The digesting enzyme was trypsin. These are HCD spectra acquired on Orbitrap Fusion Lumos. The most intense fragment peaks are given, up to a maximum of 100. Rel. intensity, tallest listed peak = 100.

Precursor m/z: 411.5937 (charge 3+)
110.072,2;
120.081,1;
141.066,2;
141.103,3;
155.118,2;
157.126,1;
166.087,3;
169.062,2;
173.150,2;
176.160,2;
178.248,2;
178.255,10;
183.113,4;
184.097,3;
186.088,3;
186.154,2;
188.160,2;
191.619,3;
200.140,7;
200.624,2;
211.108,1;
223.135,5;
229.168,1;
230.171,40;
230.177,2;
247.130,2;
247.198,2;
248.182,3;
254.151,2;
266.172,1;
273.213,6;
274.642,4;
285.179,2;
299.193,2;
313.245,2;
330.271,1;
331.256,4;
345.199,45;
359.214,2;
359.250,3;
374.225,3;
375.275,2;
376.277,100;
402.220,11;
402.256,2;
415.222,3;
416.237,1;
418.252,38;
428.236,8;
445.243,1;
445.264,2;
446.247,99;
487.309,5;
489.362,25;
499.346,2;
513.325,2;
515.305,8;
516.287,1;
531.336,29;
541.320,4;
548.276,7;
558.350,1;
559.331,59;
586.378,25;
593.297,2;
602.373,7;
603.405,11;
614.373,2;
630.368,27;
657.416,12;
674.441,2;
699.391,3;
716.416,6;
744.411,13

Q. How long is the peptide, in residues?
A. Length: 7 residues.

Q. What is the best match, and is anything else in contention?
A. (+229.16)-DTLANLK(+229.16)
How sure: 0.98

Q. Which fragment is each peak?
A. {"186.088": "AN internal", "230.171": "tag ion", "345.199": "b1", "359.250": "y1-17", "376.277": "y1", "418.252": "a2", "428.236": "b2-18", "446.247": "b2", "489.362": "y2", "531.336": "a3", "541.320": "b3-18", "559.331": "b3", "586.378": "y3-17", "602.373": "a4", "603.405": "y3", "630.368": "b4", "657.416": "y4-17", "674.441": "y4", "716.416": "a5", "744.411": "b5"}

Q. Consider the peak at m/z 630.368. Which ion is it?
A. m/z 630.368 represents b4, namely the first 4 residues (DTLA), charge 1+.

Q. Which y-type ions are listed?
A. y1, y2, y3 and y4.

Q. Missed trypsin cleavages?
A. None.